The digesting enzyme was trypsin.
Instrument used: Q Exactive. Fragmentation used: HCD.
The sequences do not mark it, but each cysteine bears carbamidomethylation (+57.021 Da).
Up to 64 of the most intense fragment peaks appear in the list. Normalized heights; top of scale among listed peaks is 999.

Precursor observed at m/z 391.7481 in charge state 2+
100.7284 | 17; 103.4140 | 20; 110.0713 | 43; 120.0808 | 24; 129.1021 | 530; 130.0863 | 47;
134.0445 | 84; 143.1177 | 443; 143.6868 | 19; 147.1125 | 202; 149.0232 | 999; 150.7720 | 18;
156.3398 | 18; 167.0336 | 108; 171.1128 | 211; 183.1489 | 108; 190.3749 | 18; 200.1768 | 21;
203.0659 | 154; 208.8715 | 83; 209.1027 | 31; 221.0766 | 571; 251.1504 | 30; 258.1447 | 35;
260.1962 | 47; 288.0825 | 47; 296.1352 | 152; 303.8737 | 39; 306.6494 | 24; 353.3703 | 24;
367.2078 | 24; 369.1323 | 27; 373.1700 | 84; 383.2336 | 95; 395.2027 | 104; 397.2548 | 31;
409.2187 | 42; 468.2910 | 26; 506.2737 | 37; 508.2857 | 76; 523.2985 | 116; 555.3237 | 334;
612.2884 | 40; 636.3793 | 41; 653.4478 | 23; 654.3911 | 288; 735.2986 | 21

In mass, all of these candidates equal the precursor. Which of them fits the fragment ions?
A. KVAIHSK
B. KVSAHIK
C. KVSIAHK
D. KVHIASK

Candidate B, KVSAHIK. Matched ions (b and y): 4 for A, 8 for B, 5 for C and 4 for D.

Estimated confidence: 0.99
Assigned peaks:
ion	m/z
y1	147.1125
y2	260.1962
y3	397.2548
y4	468.2910
y5	555.3237
y6	654.3911
b5	523.2985
b6	636.3793
y1-H2O	129.1021
y1-NH3	130.0863
b5-NH3	506.2737
a2	200.1768
precursor-NH3++	383.2336
int VSA	258.1447
int SAH	296.1352
int VSAH	395.2027
int SAHI	409.2187
immonium H	110.0713